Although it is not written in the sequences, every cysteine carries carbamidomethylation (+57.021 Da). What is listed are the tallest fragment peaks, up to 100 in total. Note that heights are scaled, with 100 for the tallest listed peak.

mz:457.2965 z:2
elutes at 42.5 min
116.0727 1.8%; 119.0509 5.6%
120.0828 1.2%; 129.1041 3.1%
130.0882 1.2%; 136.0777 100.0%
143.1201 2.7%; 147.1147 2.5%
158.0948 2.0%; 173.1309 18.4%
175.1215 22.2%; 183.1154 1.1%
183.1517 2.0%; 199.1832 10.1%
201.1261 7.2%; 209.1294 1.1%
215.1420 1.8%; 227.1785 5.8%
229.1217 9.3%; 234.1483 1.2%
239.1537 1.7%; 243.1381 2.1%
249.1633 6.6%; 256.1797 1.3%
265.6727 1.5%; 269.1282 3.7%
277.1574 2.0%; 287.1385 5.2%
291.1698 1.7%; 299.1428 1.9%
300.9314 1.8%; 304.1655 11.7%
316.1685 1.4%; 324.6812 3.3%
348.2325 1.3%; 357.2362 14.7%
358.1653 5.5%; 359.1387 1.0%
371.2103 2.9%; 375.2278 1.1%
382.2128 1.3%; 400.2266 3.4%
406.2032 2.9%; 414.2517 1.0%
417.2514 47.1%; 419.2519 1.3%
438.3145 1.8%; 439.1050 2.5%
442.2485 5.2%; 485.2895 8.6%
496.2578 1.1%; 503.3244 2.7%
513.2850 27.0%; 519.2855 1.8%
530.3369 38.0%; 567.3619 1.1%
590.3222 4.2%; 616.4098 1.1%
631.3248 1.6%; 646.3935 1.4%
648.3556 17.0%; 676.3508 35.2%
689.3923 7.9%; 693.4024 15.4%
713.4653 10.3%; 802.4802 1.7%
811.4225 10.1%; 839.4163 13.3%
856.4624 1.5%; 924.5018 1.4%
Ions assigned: {"y(1)-H2O": 129.1041, "y(1)-NH3": 130.0882, "y(1)": 147.1147, "a(2)": 173.1309, "b(2)-H2O": 183.1154, "b(2)": 201.1261, "y(6)-H2O++": 348.2325, "y(6)++": 357.2362, "y(3)": 375.2278, "y(4)": 503.3244, "y(5)": 616.4098, "y(6)": 713.4653}
Likeliest peptide: SIPIKVEK (confidence 0.75) or none of these (confidence 0.25)

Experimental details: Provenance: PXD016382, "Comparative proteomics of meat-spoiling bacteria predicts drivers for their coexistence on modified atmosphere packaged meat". Sample conditions: material: bacterial cells; medium: meat simulation medium; time: exponential growth phase. The enzyme used for digestion was trypsin. Acquisition: HCD on Q Exactive HF-X.